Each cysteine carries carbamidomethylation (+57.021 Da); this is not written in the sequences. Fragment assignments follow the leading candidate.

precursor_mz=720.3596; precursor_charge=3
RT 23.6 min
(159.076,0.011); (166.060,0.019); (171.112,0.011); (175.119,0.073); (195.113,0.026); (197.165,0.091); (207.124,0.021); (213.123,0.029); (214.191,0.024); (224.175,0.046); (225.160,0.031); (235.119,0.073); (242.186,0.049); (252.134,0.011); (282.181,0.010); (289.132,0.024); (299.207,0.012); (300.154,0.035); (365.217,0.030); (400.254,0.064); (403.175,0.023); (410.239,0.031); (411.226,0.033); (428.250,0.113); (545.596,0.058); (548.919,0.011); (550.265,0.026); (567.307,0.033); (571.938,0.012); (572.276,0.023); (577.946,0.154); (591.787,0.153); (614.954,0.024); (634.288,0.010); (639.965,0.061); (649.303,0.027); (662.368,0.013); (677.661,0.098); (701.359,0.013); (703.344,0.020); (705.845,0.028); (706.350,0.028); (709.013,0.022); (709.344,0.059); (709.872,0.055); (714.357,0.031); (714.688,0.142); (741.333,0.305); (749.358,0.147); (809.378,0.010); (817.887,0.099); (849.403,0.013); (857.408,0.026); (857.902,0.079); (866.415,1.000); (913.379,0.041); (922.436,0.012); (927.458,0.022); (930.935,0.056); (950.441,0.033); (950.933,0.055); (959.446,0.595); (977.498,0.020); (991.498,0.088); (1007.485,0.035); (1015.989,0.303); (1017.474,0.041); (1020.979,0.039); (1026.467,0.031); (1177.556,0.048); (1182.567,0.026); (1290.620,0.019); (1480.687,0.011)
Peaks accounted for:
866.415: y15^2
959.446: y17^2
741.333: y6
1015.989: y18^2
591.787: y10^2
749.358: y13^2
714.688: precursor-17^3
428.250: b4
817.887: y14^2
677.661: y18^3
857.902: y15-17^2
235.119: internal-PH
175.119: y1
400.254: a4
639.965: y17^3
930.935: y16^2
709.872: b13^2
950.933: y17-17^2
242.186: b2
224.175: b2-18
913.379: y8
300.154: internal-LGE
567.307: b10^2
950.441: y17-18^2
411.226: b4-17
410.239: b4-18
1026.467: y9
225.160: b2-17
714.357: precursor-18^3
705.845: y12^2
706.350: y12^2+i
649.303: y11^2
550.265: internal-PHSID
857.408: y15-18^2
1182.567: y10
214.191: a2
289.132: y2-17
403.175: y3-17
927.458: b17^2
207.124: internal-PH-28
977.498: b9
701.359: b13-17^2
662.368: b6
299.207: b3
171.112: internal-LG
1480.687: y13-17
159.076: internal-AS
282.181: b3-17
809.378: y14-17^2
Sequence: KLGEPHSIDRLGDASYNMR, confident, 99%
Monoisotopic mass: 2158.0589 Da; Explained intensity: 83%; Backbone bonds with an ion: 14 of 18; Organism: Caulobacter vibrioides; Order not shown by the fragments: G12-D13, A14-N17

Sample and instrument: Origin (species): Caulobacter vibrioides. Sample conditions: strain: NA1000 derivative; material: cells; extract: anti-FLAG co-immunoprecipitation after formaldehyde crosslinking. The protease here was trypsin. These are HCD spectra acquired on Q Exactive Plus.